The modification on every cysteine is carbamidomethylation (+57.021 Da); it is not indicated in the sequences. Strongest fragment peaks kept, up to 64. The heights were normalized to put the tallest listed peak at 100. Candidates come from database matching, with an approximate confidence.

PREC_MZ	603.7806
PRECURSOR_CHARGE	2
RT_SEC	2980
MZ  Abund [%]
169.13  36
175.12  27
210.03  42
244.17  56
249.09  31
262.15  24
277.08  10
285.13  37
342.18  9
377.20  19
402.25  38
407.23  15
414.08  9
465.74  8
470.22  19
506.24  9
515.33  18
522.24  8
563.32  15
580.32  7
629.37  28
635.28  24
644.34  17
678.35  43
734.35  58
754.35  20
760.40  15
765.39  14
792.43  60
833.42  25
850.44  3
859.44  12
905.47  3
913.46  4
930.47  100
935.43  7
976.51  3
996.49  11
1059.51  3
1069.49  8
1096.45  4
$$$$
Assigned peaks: 377.20: y3, 506.24: y4, 635.28: y5, 734.35: y6, 833.42: y7, 930.47: y8, 465.74: y8^2, 1059.51: y9, 277.08: b2, 913.46: y8-NH3, 249.09: a2
Peptide call: M(ox)EPVVEEMRA (99%)
Chemical formula: C49H83N13O18S2
Calculated monoisotopic mass: 1205.5420 Da
Precursor error: +3.8 ppm
Share of listed intensity explained: 32%
Taxon: Salmo salar
Measured neutral mass: 1205.547 Da
Cleavage: one end was not made by the enzyme

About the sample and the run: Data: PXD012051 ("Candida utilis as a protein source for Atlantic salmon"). The sample under study is from Salmo salar. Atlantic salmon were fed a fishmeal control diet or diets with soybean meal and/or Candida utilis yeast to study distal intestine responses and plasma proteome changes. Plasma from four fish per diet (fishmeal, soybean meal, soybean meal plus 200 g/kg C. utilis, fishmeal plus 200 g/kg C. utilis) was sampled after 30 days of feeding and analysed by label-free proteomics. The sample: material: blood plasma. The proteins were cleaved with trypsin. What were the spectra measured on? Q Exactive.